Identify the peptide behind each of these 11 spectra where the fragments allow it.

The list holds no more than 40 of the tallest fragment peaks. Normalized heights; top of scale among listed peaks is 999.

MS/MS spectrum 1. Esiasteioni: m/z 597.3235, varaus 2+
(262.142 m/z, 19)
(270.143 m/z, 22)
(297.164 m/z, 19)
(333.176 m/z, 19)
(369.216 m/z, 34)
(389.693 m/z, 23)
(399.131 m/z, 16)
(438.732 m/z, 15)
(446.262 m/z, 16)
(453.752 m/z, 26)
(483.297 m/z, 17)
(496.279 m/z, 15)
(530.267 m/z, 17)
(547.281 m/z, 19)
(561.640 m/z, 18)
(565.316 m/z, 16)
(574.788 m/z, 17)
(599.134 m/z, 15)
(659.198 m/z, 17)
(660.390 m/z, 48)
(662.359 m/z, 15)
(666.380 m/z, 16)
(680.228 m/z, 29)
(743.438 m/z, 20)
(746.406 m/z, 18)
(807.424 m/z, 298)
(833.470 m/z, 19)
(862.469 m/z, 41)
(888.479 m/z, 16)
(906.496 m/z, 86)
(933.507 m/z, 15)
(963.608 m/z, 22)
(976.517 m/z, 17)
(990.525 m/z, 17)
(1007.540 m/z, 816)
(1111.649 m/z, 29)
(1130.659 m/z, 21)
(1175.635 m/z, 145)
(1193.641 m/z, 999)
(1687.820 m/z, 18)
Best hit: SVTVM[+15.9949]K[+86.0368]LADK (prob. 0.90)
Explained intensity: 79%
Backbone bonds with an ion: 7 of 9
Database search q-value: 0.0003
Order not shown by the fragments: S1-V2, D9-K10
Peak labels: y2 262.142, b3-H2O 270.143, y3 333.176, b4-H2O 369.216, y4 446.262, y7 2+ 453.752, y5 660.390, y6 807.424, y7-H2O 888.479, y7 906.496, y8-NH3 990.525, y8 1007.540, precursor 1193.641

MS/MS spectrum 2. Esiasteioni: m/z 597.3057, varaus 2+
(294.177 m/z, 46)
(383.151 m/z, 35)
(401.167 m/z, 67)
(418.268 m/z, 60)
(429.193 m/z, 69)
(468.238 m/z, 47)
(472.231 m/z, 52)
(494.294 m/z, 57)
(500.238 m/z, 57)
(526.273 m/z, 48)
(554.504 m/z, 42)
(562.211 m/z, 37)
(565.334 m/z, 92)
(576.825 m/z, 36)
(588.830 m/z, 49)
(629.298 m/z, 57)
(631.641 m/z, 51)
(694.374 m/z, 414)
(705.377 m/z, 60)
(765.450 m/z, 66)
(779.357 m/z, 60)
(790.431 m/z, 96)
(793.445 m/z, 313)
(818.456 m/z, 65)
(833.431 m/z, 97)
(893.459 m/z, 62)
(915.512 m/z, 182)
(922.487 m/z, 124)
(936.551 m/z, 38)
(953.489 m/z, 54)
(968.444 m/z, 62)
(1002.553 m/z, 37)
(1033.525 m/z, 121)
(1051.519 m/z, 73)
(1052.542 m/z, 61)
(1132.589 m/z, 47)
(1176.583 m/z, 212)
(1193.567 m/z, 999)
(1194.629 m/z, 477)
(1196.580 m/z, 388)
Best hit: AAEEVEAK[+72.0211]FK (prob. 0.85); or another sequence or form (prob. 0.15)
Explained intensity: 29%
Backbone bonds with an ion: 7 of 9
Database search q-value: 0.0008
Order not shown by the fragments: F9-K10
Peak labels: y2 294.177, b4-H2O 383.151, b4 401.167, y3 494.294, b5 500.238, y8 2+ 526.273, y4 565.334, y5 694.374, y6 793.445, y7 922.487, y8-H2O 1033.525, y8 1051.519

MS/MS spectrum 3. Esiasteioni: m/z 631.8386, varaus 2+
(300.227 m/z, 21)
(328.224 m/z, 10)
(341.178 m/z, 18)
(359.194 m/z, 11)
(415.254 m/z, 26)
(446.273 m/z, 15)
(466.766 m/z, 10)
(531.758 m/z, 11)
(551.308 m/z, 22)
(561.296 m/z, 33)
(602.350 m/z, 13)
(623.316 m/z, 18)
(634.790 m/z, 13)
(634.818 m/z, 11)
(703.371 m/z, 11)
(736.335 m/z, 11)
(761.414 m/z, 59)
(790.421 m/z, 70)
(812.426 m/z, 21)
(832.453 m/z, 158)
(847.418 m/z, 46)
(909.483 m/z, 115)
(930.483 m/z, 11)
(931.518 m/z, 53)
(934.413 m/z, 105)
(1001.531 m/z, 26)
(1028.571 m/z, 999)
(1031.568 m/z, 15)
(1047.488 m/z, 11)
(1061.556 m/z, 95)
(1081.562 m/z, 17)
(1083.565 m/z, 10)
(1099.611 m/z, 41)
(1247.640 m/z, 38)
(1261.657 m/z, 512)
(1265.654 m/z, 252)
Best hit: YAPVAK[+72.0211]DLASR (prob. 0.90)
Explained intensity: 48%
Backbone bonds with an ion: 9 of 10
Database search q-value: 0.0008
Order not shown by the fragments: S10-R11
Peak labels: y4 446.273, y5 561.296, y6 761.414, y7 832.453, b8 930.483, y8 931.518, b9 1001.531, y9 1028.571, y10 1099.611

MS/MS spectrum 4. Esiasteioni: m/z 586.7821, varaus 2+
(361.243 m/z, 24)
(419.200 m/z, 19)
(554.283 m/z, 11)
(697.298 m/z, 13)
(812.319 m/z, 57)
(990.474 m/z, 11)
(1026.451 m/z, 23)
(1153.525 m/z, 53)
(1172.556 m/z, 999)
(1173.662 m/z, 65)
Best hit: RFDYDDK[+86.0368]K (prob. 0.40); or another sequence or form (prob. 0.60)
Peak labels: y2 361.243, b3 419.200, b5 697.298, b6 812.319, b7 1026.451, precursor 1172.556

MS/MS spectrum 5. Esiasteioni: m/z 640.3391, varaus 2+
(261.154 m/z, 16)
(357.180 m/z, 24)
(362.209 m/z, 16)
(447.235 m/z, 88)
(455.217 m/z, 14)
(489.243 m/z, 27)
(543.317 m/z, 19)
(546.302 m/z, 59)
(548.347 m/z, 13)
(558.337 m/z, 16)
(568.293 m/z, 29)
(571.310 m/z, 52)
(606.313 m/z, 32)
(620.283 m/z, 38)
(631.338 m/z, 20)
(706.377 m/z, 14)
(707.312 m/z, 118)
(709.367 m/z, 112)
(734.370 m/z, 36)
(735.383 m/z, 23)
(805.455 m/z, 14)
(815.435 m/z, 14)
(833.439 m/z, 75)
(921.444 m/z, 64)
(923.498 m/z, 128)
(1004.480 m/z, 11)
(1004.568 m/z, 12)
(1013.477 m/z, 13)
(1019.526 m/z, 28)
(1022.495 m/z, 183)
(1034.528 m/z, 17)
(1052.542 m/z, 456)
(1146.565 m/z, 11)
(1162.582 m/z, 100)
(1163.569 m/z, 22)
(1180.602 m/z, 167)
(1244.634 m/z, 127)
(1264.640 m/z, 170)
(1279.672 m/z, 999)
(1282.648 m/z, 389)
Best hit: VQEK[+86.0368]YVWNK (prob. 0.90)
Explained intensity: 66%
Backbone bonds with an ion: 7 of 8
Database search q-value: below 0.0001
Order not shown by the fragments: N8-K9
Peak labels: y2 261.154, b3 357.180, y3 447.235, a4 543.317, y4 546.302, b4 571.310, internal EK[+86.0368]YV 606.313, precursor-H2O 2+ 631.338, a5 706.377, y5 709.367, b5 734.370, b6-H2O 815.435, b6 833.439, y6 923.498, b7 1019.526, y7-H2O 1034.528, y7 1052.542, y8-H2O 1162.582, y8-NH3 1163.569, y8 1180.602, precursor 1279.672

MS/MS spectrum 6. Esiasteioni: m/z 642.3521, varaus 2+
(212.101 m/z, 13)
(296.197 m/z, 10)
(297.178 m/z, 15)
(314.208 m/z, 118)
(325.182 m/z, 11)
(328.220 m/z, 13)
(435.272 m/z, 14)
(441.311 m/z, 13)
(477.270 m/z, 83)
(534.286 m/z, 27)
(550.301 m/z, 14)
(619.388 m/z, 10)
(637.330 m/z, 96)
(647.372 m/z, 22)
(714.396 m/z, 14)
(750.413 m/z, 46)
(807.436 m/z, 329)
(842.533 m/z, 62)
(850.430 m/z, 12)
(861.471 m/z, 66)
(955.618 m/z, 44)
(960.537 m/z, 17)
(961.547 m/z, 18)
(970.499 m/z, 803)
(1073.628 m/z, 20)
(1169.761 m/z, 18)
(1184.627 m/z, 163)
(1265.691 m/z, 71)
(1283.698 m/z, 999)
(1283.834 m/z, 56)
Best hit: VK[+86.0368]YGLSDLFR (prob. 0.90)
Explained intensity: 86%
Backbone bonds with an ion: 7 of 9
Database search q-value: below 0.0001
Order not shown by the fragments: L8-R10
Peak labels: b2-H2O 296.197, b2-NH3 297.178, b2 314.208, y3 435.272, b3 477.270, b4 534.286, y4 550.301, y5 637.330, b5 647.372, y6 750.413, y7 807.436, y8 970.499, y9 1184.627, precursor 1283.698

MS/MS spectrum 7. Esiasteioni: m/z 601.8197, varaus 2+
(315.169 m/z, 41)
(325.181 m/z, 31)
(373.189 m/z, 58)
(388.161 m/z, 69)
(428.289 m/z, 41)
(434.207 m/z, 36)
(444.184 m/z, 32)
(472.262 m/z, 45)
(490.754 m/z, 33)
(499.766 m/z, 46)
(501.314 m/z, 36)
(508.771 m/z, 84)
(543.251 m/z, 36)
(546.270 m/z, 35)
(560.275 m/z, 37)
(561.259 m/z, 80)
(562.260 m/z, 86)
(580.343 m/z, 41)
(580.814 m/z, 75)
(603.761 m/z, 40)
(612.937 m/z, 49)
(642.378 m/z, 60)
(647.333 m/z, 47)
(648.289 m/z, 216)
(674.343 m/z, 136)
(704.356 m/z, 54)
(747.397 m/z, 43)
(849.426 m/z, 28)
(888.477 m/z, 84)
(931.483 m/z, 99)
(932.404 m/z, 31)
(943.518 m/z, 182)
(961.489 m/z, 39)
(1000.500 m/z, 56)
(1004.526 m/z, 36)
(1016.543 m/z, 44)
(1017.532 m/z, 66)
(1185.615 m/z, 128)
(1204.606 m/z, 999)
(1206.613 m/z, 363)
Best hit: SVQK[+86.0368]LQEER (prob. 0.90)
Explained intensity: 16%
Backbone bonds with an ion: 4 of 8
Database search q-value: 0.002
Order not shown by the fragments: S1-V2, Q6-R9
Peak labels: b3 315.169, y7-H2O 2+ 499.766, y7 2+ 508.771, y4-H2O 543.251, y4 561.259, b5 642.378, y5 674.343, y6 888.477, y7 1016.543

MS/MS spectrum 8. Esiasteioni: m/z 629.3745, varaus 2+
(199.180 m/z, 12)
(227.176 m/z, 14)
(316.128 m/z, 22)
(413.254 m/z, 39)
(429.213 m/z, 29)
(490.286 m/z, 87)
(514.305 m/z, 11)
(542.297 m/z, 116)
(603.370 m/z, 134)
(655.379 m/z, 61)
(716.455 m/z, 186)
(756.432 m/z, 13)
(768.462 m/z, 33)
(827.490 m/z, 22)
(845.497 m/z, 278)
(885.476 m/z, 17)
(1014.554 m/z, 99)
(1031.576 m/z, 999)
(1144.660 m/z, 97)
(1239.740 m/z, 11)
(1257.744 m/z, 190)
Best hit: IIWELIK[+86.0368]EK (prob. 0.90)
Explained intensity: 98%
Backbone bonds with an ion: 6 of 8
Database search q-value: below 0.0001
Order not shown by the fragments: K7-K9
Peak labels: a2 199.180, b2 227.176, internal WE 316.128, b3 413.254, internal IWE 429.213, y3 490.286, a4 514.305, b4 542.297, y4 603.370, b5 655.379, y5 716.455, b6 768.462, y6-H2O 827.490, y6 845.497, y7-NH3 1014.554, y7 1031.576, y8 1144.660, precursor 1257.744

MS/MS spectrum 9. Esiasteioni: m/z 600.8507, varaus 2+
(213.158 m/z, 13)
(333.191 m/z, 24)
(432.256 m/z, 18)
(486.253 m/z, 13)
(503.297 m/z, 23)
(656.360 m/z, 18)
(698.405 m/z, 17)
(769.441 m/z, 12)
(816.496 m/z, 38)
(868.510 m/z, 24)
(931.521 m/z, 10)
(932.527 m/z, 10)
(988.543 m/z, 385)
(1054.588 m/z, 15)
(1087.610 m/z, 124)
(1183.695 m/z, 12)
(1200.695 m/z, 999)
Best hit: IVGDK[+86.0368]VAVWK (prob. 0.80); or another sequence or form (prob. 0.20)
Peak labels: b2 213.158, y2 333.191, y3 432.256, internal VGDK[+86.0368] 486.253, y4 503.297, b6 698.405, b7 769.441, y6 816.496, b8 868.510, y7 931.521, y7 13C 932.527, y8 988.543, b9 1054.588, y9 1087.610, precursor 1200.695

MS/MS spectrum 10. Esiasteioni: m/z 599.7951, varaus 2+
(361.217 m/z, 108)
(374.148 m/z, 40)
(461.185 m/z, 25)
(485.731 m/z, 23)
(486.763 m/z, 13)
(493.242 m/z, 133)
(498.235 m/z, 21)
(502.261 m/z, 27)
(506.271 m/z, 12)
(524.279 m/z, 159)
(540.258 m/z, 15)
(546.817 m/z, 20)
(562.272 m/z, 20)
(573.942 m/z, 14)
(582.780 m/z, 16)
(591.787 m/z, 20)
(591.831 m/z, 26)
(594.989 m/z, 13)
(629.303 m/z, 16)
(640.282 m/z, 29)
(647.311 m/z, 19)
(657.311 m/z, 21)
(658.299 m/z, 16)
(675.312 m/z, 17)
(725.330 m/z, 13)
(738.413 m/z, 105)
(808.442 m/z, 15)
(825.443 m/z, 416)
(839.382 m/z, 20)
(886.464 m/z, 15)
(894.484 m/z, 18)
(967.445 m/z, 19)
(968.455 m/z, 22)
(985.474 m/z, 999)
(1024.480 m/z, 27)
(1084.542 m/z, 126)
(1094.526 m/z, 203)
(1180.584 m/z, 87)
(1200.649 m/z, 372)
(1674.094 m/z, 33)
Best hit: NVC[+57.0215]SK[+86.0368]YSVR (prob. 0.90)
Explained intensity: 66%
Backbone bonds with an ion: 7 of 8
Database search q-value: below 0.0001
Order not shown by the fragments: S7-V8
Peak labels: y3 361.217, b3 374.148, b4 461.185, y7 2+ 493.242, y4-H2O 506.271, y4 524.279, b5 675.312, y5 738.413, y6 825.443, y7-NH3 968.455, y7 985.474, b8 1024.480, y8 1084.542

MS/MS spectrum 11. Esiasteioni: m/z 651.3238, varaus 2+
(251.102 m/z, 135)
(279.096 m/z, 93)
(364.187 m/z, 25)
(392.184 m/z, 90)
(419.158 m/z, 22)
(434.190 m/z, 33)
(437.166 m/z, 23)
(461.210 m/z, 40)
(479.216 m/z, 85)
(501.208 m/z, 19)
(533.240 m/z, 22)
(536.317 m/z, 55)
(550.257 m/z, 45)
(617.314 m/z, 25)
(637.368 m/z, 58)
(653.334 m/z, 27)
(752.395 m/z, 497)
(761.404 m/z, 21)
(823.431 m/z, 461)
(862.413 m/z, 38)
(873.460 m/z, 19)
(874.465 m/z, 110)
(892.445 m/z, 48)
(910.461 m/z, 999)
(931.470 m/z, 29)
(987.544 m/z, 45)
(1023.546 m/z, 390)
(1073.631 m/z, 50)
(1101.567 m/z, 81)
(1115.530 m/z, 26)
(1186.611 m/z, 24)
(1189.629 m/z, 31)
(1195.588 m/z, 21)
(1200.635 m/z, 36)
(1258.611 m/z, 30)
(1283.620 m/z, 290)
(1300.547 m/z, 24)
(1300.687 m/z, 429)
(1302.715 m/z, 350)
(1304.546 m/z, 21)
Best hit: DYLSADTFK[+86.0368]R (prob. 0.90)
Explained intensity: 63%
Backbone bonds with an ion: 7 of 9
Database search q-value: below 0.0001
Order not shown by the fragments: F8-R10
Peak labels: a2 251.102, b2 279.096, a3 364.187, b3 392.184, b4-H2O 461.210, b4 479.216, y3 536.317, b5 550.257, y4 637.368, y5 752.395, y6 823.431, y7-H2O 892.445, y7 910.461, y8 1023.546, y9 1186.611

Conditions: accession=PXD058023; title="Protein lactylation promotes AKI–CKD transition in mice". The sample is from Mus musculus. The protease here was trypsin. Tandem mass spectra were obtained on timsTOF Pro. Processing: isotope clusters collapsed and converted to charge 1; other peaks left as measured.